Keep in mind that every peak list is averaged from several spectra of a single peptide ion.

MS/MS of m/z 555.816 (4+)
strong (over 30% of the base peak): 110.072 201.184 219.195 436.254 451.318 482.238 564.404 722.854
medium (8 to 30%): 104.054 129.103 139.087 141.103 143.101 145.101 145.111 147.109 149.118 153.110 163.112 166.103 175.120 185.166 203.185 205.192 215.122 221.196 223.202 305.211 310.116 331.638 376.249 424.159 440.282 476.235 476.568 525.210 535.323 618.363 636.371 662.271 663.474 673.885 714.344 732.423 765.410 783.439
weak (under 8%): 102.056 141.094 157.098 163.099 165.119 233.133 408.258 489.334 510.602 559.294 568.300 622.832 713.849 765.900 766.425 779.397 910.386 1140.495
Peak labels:
451.318,y1
564.404,y2
663.474,y3
436.254,b1
535.323,b2
636.371,b3
783.439,b4
568.300,b7++
722.854,b10++
482.238,b10+++
779.397,b11++
618.363,b3-H2O
559.294,b7-H2O++
713.849,b10-H2O++
714.344,b10-NH3++
408.258,a1
310.116,int. HGD
424.159,int. NHGD
104.054,immonium M
110.072,immonium H
305.211,intact tag
Candidate sequences: {"[iTRAQ8plex]-MVTFHTNHGDIVIK[iTRAQ8plex]": "99%"}
Mods: an iTRAQ 8-plex tag on the N-terminus and an iTRAQ 8-plex tag on K14 | Elemental formula: C86[13C]14H162N26[15N]2O26S | Monoisotopic mass: 2219.2346 Da | Intensity explained: 51% | Taxon: Escherichia coli

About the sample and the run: Taxonomy: Escherichia coli. Fragmentation | HCD.